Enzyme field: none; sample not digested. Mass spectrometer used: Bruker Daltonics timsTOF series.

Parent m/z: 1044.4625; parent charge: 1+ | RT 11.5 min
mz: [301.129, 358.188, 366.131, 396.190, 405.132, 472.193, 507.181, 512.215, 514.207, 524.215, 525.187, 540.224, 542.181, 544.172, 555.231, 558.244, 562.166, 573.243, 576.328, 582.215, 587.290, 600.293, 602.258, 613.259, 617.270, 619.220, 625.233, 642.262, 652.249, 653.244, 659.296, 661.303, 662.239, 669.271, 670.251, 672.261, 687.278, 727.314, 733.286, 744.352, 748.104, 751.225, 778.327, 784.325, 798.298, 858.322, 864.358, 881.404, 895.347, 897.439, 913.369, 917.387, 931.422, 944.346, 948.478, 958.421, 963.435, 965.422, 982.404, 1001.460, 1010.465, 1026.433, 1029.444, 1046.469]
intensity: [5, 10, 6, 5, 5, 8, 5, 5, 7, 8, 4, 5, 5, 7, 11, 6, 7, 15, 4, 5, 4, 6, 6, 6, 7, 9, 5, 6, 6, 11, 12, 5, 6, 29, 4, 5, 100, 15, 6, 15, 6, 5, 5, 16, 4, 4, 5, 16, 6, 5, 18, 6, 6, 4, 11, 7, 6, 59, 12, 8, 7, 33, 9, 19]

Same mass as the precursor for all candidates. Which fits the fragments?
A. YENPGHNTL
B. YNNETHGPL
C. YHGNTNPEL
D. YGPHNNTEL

Candidate C. b and y ion matches: 2 for A, 2 for B, 9 for C and 4 for D.

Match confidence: firm, 99%
Interpreted peaks: [(301.13, "b2"), (358.19, "y3"), (472.19, "b4"), (555.23, "b5-H2O"), (573.24, "b5"), (669.27, "b6-H2O"), (670.25, "b6-NH3"), (687.28, "b6"), (727.31, "y7-NH3"), (744.35, "y7"), (784.33, "b7"), (864.36, "y8-NH3"), (881.40, "y8"), (895.35, "b8-H2O"), (913.37, "b8"), (1026.43, "p-H2O")]